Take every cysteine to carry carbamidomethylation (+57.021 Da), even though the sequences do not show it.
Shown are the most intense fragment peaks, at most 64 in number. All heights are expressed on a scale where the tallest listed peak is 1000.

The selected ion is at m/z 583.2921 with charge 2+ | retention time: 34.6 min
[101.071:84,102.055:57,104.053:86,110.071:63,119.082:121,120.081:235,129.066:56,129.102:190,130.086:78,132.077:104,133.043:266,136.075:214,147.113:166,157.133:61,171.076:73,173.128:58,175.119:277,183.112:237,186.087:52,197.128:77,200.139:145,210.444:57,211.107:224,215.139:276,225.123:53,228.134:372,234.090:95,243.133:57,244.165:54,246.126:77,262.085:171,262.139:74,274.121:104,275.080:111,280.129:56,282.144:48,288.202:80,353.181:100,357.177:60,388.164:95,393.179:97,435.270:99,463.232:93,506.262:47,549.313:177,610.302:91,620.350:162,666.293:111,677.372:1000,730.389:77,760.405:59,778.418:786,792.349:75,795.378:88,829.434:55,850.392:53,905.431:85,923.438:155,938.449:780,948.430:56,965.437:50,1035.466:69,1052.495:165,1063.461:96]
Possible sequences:
* LNCTGANFIR | 99%
Theoretical neutral mass: 1164.5710 Da
Mass error: -1.1 ppm
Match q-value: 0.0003
Protein match: Unconventional myosin-VI-like isoform X1 (LOC116306798, A0A6P8J413)
Order not shown by the fragments: none
Matched peaks: y(6) 677.372; y(7) 778.418; y(8) 938.449; b(2) 228.134; y(1) 175.119; imm(C(cam)) 133.043; imm(F) 120.081; b(2)-17 211.107; y(4) 549.313; internal-CT 262.085; y(9) 1052.495; y(5) 620.350; a(2) 200.139; internal-NC 275.080; y(3) 435.270; internal-CT-28 234.090; b(3) 388.164; internal-GA-28 101.071; y(2) 288.202; y(9)-17 1035.466; y(7)-18 760.405; internal-GA 129.066; internal-AN 186.087
Likely co-fragmented peptide: KTCYTQGEICIMDK/3 at m/z 582.93, with y(1) 147.113; y(2) 262.139; y(3) 393.179; y(4) 506.262; y(5) 666.293; y(8) 965.437

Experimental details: Origin (species): Actinia fragacea. The sample: material: nematocysts; extract: SDT buffer protein extract, trypsin digest. The digest was prepared with trypsin. The instrument was Q Exactive HF.